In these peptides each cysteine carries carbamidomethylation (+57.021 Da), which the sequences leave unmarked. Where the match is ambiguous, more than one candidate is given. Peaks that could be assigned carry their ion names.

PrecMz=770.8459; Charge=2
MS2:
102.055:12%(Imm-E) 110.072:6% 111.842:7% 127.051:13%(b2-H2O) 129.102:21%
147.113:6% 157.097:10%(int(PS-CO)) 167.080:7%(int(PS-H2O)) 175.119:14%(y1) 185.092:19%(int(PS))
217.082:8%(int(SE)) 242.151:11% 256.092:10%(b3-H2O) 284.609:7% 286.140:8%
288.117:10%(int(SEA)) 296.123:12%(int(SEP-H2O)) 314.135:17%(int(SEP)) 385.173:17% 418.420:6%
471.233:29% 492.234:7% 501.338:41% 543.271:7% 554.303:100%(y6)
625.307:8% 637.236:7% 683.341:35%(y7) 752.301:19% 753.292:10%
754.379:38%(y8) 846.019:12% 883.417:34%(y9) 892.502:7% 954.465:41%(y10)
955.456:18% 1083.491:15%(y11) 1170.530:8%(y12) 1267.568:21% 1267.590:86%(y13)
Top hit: GSEPSEAEAEPGGPAR
ID confidence: 99%
Close rivals: nothing close
Molecular formula: C62H97N19O27; Mass error: -1.9 ppm; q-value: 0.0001; Species: Danio rerio; Observed mass: 1539.677 Da; Residues the ladder does not order: G1-E3, P11-A15

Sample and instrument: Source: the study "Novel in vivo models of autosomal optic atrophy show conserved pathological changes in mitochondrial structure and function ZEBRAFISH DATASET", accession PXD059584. The sample is from Danio rerio. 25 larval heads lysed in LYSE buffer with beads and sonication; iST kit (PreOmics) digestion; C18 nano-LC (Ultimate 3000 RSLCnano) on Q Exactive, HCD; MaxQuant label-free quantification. Conditions of this sample: material: larval heads. Peptides were produced with trypsin as the protease. MS used: Q Exactive. Fragments with a clear isotope pattern were recalculated as singly charged ions.